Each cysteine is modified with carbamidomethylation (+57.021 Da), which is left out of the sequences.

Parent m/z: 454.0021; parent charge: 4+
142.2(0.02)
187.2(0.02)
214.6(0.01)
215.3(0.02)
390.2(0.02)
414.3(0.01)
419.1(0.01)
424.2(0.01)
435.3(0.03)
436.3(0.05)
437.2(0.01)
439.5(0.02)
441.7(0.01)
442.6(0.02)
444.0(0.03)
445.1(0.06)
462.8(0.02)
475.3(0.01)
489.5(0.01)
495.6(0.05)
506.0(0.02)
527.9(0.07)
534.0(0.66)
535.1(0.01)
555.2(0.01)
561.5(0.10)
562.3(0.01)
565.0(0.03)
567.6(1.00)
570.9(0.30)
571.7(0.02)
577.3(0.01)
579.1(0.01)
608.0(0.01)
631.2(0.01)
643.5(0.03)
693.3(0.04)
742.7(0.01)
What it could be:
- ITDVVFKDFTGTVSKR (99%)
Modifications: none; Formula: C82H133N21O25; Theoretical neutral mass: 1811.9781 Da; Precursor error: +0.6 ppm; Explained intensity: 44%; Bond coverage: 4 of 15; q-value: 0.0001; Order taken from the database: T2-D3, F6-R16
Assignments: y15³⁺ at 567.6, y10-NH3²⁺ or y15-H2O³⁺ at 561.5, y13³⁺ at 495.6, y12²⁺ at 693.3, y11²⁺ at 643.5

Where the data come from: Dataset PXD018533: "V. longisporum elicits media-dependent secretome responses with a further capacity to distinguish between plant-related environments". Source organism: Verticillium longisporum. The study compares the secreted proteins (exoproteome) of the vascular plant pathogen Verticillium longisporum grown in different media, including non-plant media, pectin-rich simulated xylem medium and xylem sap extracted from Brassica napus. Pre-grown mycelium was shifted into each medium for four days, and supernatant proteins were analysed by gel-based label-free LC-MS/MS. The protein sample was treated with trypsin for digestion. Measured on LTQ Orbitrap Velos (CID). Fragment m/z values are accurate only to about 0.5.